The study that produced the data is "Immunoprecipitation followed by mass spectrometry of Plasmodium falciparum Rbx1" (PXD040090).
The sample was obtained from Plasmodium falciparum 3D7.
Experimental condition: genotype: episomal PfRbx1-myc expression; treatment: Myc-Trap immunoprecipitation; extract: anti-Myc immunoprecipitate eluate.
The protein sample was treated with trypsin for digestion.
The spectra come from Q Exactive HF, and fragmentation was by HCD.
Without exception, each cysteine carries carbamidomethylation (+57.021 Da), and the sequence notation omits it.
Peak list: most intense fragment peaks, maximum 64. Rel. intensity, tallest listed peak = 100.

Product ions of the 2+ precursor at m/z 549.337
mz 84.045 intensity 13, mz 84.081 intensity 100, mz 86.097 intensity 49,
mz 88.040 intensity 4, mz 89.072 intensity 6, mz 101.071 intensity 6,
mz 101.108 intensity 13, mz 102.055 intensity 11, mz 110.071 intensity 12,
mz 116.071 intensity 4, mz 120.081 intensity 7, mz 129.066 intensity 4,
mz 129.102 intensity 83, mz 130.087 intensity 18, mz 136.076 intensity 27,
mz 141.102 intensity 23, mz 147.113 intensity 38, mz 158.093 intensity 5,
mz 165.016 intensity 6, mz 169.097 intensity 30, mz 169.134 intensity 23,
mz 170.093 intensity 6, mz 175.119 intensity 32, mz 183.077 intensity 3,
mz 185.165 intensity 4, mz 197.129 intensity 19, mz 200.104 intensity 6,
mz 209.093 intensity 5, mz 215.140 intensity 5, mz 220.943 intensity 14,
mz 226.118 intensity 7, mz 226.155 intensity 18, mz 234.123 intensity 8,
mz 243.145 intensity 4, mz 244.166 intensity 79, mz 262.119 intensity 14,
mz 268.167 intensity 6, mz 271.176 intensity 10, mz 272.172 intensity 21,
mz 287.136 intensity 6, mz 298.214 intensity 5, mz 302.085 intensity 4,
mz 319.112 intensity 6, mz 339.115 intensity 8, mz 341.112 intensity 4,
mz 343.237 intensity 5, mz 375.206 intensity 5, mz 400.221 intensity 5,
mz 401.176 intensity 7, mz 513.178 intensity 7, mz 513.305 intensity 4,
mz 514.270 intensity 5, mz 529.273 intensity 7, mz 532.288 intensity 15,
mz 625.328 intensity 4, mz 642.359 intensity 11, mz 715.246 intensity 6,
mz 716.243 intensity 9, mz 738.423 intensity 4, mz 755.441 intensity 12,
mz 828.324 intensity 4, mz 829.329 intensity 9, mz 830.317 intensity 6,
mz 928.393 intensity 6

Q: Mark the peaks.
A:
| m/z | ion |
|---|---|
| 84.05 | imm(Q-17) |
| 84.08 | imm(K-17) |
| 86.10 | imm(L/I) |
| 101.07 | imm(Q) |
| 101.11 | a1 |
| 129.10 | y1-18 |
| 130.09 | y1-17 |
| 147.11 | y1 |
| 226.12 | b2-17 |
| 226.16 | y2-18 |
| 243.15 | b2 |
| 244.17 | y2 |
| 287.14 | int. SQA |
| 298.21 | int. ALL |
| 343.24 | y3 |
| 400.22 | int. SQAL |
| 401.18 | int. NSQA |
| 529.27 | b5 |
| 625.33 | b6-17 |
| 642.36 | b6 |
| 755.44 | b7 |

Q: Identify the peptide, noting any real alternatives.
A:
1) KNSQALLVPK (confident)

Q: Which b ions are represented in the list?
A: b2, b5, b6 and b7.

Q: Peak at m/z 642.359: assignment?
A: m/z: 642.359 | Ion: b6 | Description: the first 6 residues (KNSQAL), charge 1+